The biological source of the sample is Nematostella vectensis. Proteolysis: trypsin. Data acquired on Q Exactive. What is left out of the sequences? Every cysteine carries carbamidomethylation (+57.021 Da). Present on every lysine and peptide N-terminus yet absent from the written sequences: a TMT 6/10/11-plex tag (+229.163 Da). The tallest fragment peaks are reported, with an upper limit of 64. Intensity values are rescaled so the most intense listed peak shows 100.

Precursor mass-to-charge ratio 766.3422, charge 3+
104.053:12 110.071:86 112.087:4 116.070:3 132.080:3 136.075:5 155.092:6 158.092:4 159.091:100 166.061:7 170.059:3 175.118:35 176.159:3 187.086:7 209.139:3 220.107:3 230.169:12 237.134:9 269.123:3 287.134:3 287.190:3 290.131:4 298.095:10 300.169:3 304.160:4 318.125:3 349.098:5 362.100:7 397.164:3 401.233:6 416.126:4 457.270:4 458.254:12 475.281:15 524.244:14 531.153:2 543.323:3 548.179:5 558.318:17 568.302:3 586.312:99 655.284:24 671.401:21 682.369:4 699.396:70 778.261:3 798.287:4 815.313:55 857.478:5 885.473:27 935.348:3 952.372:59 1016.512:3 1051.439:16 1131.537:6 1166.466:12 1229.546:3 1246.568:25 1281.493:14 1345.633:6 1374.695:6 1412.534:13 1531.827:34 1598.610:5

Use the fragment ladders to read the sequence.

The precursor is at m/z 766.3422, its charge is 3+, and its neutral mass is 2296.005 Da.

For the y series, read from the C-terminus and start from water plus a proton (19.018):
y1 175.118: +156.100 = R
y2 304.160: +129.042 = E
y4 524.244: +220.084 = a gap that may be G + Y (this step gives no order)
y5 655.284: +131.040 = M
y6 815.313: +160.029 = C(+57.02)
y7 952.372: +137.059 = H
y8 1051.439: +99.067 = V
y9 1166.466: +115.027 = D
y10 1281.493: +115.027 = D
y11 1412.534: +131.041 = M
y12 1598.610: +186.076 = W
Step from the last y ion to MH+: 698.40 = a stretch of undetermined residues

b series, N-terminal end first, starting from the mass of a proton (1.007):
b1 287.190: +286.183 = G with the terminal +229.16
b2 401.233: +114.043 = N
b3 458.254: +57.021 = G
b4 586.312: +128.058 = Q
b5 699.396: +113.084 = L/I
b6 885.473: +186.077 = W
b7 1016.512: +131.039 = M
b8 1131.537: +115.025 = D
b9 1246.568: +115.031 = D
b10 1345.633: +99.065 = V

These singly charged ions give only part of the sequence: GNGQLWMDDVHCM[gap 220.084]ER. Any L could be I.

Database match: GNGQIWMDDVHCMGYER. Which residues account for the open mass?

GY accounts for the 220.084 gap (calc. 220.085).
Calculated mass 2296.003 Da; observed 2296.005 Da.

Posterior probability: 99%
Annotated peaks: Imm-W (159.09); b4 (586.31); Imm-H (110.07); b5 (699.40); y7 (952.37); y6 (815.31); y1 (175.12); b6 (885.47); b9 (1246.57); y5 (655.28); a5 (671.40); a4 (558.32); y8 (1051.44); y4 (524.24); y10 (1281.49); y11 (1412.53); Imm-M (104.05); y9 (1166.47); b3 (458.25); intact tag (230.17); int(HC) (298.10); int(VH) (237.13); int(MDD) (362.10); b10 (1345.63); b8 (1131.54); b2 (401.23); y12 (1598.61); Imm-Y (136.08); int(WMDD) (548.18); a6 (857.48); int(CMG) (349.10); y6-NH3 (798.29); int(WM-CO) (290.13); y1-NH3 (158.09); Imm-R-NH3 (112.09); y2 (304.16); b5-NH3 (682.37); b4-H2O (568.30); b1 (287.19); int(IW) (300.17); y7-NH3 (935.35); int(VHC) (397.16); y2-NH3 (287.13); int(VH-CO) (209.14); b9-NH3 (1229.55); int(WM) (318.13); b7 (1016.51)